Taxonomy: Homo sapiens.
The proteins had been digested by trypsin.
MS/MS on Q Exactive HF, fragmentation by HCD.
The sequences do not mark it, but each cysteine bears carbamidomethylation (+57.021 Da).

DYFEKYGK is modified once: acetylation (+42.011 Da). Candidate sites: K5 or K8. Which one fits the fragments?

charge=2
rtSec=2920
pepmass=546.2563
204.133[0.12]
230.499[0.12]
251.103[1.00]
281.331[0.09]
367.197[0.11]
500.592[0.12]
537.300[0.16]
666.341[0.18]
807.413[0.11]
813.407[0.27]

The modification must be on K5, not on K8, to fit y2 at 204.133 and y3 at 367.197. The site is K5: DYFEK[Acetyl]YGK.

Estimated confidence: firm, 99%
Identified fragments: y2 = 204.133; a2 = 251.103; y3 = 367.197; y4 = 537.300; y5 = 666.341; y6 = 813.407